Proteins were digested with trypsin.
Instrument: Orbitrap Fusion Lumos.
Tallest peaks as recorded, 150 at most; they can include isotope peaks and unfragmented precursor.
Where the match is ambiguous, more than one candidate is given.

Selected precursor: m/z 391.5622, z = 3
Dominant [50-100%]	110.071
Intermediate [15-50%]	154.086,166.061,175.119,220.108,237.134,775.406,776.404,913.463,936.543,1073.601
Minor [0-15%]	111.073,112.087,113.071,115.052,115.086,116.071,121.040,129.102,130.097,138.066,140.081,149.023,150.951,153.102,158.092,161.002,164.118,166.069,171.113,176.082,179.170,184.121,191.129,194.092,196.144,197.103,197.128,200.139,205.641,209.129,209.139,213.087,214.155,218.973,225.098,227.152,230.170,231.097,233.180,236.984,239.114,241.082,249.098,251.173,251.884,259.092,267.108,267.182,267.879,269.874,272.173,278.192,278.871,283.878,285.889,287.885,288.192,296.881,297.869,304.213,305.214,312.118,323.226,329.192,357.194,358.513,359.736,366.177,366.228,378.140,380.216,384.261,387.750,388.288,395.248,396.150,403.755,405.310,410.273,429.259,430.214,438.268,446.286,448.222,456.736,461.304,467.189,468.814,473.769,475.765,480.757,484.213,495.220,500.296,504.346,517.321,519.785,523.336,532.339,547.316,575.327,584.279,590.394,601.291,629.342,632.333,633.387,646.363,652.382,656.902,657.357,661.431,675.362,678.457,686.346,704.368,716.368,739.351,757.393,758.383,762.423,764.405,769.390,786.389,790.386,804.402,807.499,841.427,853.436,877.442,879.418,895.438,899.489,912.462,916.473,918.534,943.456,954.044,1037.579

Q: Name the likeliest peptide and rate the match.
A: VHEEAK[TMTpro]R
Certainty: very high

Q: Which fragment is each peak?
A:
110.071,imm(H)
111.073,imm(H) isotope
112.087,imm(R-NH3)
158.092,y1-NH3
175.119,y1
209.139,a2
237.134,b2
304.213,y2^2+
305.214,tag ion
366.177,b3
378.140,internal HEE-H2O
395.248,y4-H2O^2+
396.150,internal HEE
467.189,internal HEEA
495.220,b4
590.394,y2-NH3
633.387,internal EAK[TMTpro]
661.431,y3-NH3
678.457,y3
807.499,y4
918.534,y5-H2O
936.543,y5
1073.601,y6

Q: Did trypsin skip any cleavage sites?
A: 1, C-terminal to K6.

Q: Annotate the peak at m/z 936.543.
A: The ion y5 accounts for m/z 936.543: the last 5 residues (EEAKR), charge 1+.